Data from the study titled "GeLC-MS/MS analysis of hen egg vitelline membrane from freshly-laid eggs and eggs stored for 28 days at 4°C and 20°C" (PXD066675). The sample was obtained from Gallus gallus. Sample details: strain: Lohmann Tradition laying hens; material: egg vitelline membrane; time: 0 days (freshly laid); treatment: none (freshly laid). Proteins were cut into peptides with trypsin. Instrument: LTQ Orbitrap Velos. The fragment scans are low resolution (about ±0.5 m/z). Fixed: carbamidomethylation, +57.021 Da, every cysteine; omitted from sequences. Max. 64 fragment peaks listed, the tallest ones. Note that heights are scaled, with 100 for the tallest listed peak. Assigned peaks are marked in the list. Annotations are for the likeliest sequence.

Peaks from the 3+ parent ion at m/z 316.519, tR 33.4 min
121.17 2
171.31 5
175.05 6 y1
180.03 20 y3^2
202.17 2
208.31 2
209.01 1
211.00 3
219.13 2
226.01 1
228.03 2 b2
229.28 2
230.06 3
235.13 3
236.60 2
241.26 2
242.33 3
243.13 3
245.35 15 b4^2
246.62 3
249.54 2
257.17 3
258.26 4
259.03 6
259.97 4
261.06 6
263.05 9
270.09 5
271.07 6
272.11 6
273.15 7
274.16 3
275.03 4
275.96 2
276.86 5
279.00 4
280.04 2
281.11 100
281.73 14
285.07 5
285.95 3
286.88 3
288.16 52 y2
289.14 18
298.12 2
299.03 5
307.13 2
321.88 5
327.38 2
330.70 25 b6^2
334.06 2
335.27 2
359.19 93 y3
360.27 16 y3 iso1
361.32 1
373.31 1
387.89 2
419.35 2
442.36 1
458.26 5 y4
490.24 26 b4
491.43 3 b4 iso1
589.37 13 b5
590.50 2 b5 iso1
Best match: ARFDVALR (0.98)
Modified residues: none
Monoisotopic mass: 946.5348 Da
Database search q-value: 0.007
Species: Gallus gallus
Order taken from the database: A1-R2, F3-D4